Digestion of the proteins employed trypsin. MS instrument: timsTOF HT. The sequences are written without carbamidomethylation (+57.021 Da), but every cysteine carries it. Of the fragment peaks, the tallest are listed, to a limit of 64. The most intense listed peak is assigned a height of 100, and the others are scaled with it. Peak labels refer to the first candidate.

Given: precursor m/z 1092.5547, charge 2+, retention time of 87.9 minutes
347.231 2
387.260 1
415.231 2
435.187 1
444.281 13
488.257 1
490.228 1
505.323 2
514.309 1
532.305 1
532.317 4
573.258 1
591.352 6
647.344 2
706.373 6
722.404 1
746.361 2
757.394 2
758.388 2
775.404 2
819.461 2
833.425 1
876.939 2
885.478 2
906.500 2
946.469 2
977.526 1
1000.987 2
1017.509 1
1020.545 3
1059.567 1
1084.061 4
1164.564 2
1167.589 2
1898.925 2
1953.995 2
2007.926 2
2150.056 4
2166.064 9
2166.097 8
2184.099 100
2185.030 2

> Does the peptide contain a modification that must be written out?
Nope.

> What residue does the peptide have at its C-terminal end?
Lysine, symbol K.

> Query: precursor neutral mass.
2183.095 Da, the result of (m/z minus 1.00728) times 2.

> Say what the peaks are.
347.231 [y3] | 415.231 [b4-H2O] | 444.281 [y4] | 514.309 [b5-H2O] | 532.317 [b5] | 591.352 [y5] | 647.344 [b6] | 706.373 [y6] | 757.394 [b7-H2O] | 758.388 [b7-NH3] | 775.404 [b7] | 819.461 [y7] | 906.500 [y8] | 946.469 [b9] | 1017.509 [b10] | 1020.545 [y9] | 1084.061 [parent-NH3++] | 1164.564 [b11] | 1898.925 [y17] | 2184.099 [parent]

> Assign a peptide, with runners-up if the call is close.
LATFVDQGNAFNSLDFPSIK
Confidence: 99%

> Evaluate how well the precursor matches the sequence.
We calculate m/z 1092.5522, so the error is +2.3 ppm.

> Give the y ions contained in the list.
y3, y4, y5, y6, y7, y8, y9 and y17.